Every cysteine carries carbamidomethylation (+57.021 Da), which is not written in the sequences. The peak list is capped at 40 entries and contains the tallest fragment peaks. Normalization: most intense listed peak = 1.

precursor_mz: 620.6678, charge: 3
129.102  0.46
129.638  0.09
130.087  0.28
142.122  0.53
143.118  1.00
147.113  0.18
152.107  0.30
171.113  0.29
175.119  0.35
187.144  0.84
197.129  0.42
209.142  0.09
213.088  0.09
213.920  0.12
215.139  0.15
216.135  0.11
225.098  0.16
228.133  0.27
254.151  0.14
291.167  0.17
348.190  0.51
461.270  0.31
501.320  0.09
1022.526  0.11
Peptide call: LTENPERPYTVVLGGSK (confidence 90%)
Chemical formula: C82H134N22O27 | Mass error: +1.4 ppm | Intensity explained: 71% | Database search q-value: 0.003 | Protein: Phosphoglycerate kinase (pgk, A0A2T7WLM4) | Precursor neutral mass: 1858.982 Da | Stretches of unproven order: L1-T2, E3-V12, G15-S16
Annotation:
y1: 147.113
y3: 291.167
y4: 348.190
y5: 461.270
b2: 215.139
y1-H2O: 129.102
y1-NH3: 130.087
y2-H2O: 216.135
b2-H2O: 197.129
a2: 187.144
internal-LG-CO: 143.118
internal-LG: 171.113
internal-LGG: 228.133

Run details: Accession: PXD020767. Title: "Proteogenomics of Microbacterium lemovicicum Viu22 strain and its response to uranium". Material from Microbacterium sp. LEw-1055 was analysed. Conditions of this sample: strain: Viu22. Enzymatic digestion was performed using trypsin. Mass spectrometer: Q Exactive HF.